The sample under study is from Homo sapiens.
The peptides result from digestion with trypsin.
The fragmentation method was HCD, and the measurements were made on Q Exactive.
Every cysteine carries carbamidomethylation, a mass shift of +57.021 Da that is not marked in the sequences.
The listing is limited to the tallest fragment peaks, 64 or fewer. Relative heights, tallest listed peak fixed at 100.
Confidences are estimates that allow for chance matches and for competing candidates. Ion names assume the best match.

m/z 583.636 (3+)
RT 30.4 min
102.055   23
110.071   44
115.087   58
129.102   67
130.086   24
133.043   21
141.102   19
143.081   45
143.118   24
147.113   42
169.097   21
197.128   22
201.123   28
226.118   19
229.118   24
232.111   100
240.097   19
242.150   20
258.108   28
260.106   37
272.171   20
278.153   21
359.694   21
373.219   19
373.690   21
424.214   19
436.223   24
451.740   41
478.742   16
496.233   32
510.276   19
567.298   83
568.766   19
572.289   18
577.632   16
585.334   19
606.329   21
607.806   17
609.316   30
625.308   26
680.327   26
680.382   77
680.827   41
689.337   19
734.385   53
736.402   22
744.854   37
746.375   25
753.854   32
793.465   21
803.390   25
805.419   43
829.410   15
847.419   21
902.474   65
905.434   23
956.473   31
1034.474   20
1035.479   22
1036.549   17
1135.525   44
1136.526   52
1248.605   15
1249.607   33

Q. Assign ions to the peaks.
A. 147.113 y(1) | 278.153 y(2) | 436.223 y(4) | 606.329 y(6) | 734.385 y(8) | 805.419 y(9) | 902.474 y(10) | 451.740 y(10)^2 | 260.106 b(2) | 496.233 b(4) | 609.316 b(5) | 746.375 b(6) | 373.690 b(6)^2 | 847.419 b(7) | 424.214 b(7)^2 | 572.289 b(11)^2 | 607.806 b(12)^2 | 129.102 y(1)-H2O | 130.086 y(1)-NH3 | 829.410 b(7)-H2O | 133.043 a(1) | 232.111 a(2) | 577.632 precursor-H2O^3 | 226.118 int(PAG) | 242.150 int(AAV) | 110.071 immonium H

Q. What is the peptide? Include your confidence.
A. CVVHIHTPAGAAVSAMK
Confidence: confident, 99%
Likely interfering peptide: KNQTLQNEILGHTPR, 3+, precursor 583.65. Ions: 272.171 y(2) | 373.219 y(3) | 510.276 y(4) | 567.298 y(5) | 585.334 b(5) | 680.382 y(6) | 793.465 y(7) | 956.473 b(8) | 1036.549 y(9)